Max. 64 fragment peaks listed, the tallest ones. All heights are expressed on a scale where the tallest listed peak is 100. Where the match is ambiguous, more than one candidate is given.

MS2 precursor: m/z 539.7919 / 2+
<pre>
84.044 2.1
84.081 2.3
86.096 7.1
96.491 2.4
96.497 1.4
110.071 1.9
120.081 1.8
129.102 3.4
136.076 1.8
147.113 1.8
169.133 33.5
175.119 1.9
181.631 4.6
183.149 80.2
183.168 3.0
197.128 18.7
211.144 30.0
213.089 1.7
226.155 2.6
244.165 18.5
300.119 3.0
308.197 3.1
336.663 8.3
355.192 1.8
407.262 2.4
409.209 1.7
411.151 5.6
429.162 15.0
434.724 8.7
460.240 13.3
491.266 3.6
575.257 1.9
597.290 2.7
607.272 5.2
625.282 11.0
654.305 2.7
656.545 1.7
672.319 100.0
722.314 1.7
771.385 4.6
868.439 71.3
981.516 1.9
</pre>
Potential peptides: {"PLPVPDSEPK": "99%"}
Modifications: none; Intensity explained: 92%; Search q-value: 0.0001; Source protein: U4/U6 small nuclear ribonucleoprotein Prp31 homolog (PRP31, Q8RXN6); Species: Arabidopsis thaliana; Order not fixed by the main ion series: P5-D6, S7-E8
Peak labels:
m/z 84.044: imm(E-H2O)
m/z 84.081: imm(K-NH3)
m/z 86.096: imm(L/I)
m/z 129.102: y1-H2O
m/z 147.113: y1
m/z 169.133: int. PV-CO
m/z 183.149: a2
m/z 197.128: int. PV
m/z 211.144: b2
m/z 213.089: int. PD
m/z 226.155: y2-H2O
m/z 244.165: y2
m/z 300.119: int. PDS
m/z 308.197: b3
m/z 336.663: y6^2
m/z 407.262: b4
m/z 409.209: int. PVPD
m/z 429.162: int. PDSE
m/z 434.724: y8^2
m/z 460.240: y4
m/z 491.266: y9^2
m/z 625.282: int. PVPDSE
m/z 654.305: y6-H2O
m/z 672.319: y6
m/z 771.385: y7
m/z 868.439: y8
m/z 981.516: y9

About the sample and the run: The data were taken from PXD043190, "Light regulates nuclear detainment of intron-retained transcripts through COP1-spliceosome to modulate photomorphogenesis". The origin of the sample is Arabidopsis thaliana. The sample: genotype: DCS3 overexpression (HA tag); treatment: immunoprecipitation bait DCS3 (HA tag). Enzyme used for proteolysis: trypsin. Tandem mass spectra were obtained on Orbitrap Fusion by means of HCD fragmentation.